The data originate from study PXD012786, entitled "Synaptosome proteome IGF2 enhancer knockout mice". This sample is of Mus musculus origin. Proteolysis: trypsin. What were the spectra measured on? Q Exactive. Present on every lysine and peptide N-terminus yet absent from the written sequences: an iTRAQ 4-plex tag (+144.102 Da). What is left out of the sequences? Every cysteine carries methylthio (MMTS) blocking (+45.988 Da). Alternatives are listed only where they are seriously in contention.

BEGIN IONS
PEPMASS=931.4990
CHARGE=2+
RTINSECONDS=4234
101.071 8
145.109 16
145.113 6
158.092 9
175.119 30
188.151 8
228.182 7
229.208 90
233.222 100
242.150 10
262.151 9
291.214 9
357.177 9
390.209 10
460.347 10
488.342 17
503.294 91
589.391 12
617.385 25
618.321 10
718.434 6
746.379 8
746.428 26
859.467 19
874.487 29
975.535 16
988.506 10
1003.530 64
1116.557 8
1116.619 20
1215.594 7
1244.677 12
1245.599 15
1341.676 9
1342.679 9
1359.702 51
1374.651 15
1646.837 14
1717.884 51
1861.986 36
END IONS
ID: AKEEQELQDIQSR (99%)
Mods: only the fixed ones | Share of listed intensity explained: 69% | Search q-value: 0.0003 | From protein: Neuronal membrane glycoprotein M6-b (Gpm6b, P35803) | Residues whose order the peaks leave open: none
Fragment annotation:
| m/z | ion |
|---|---|
| 175.119 | y1 |
| 262.151 | y2 |
| 390.209 | y3 |
| 503.294 | y4 |
| 618.321 | y5 |
| 746.379 | y6 |
| 859.467 | y7 |
| 988.506 | y8 |
| 1116.557 | y9 |
| 1245.599 | y10 |
| 1374.651 | y11 |
| 1646.837 | y12 |
| 488.342 | b2 |
| 617.385 | b3 |
| 746.428 | b4 |
| 874.487 | b5 |
| 1003.530 | b6 |
| 1116.619 | b7 |
| 1244.677 | b8 |
| 1359.702 | b9 |
| 158.092 | y1-NH3 |
| 1342.679 | b9-NH3 |
| 188.151 | a1 |
| 460.347 | a2 |
| 589.391 | a3 |
| 718.434 | a4 |
| 975.535 | a6 |
| 1861.986 | p |
| 242.150 | int. LQ |
| 357.177 | int. LQD |
| 101.071 | imm Q |
| 145.109 | whole tag |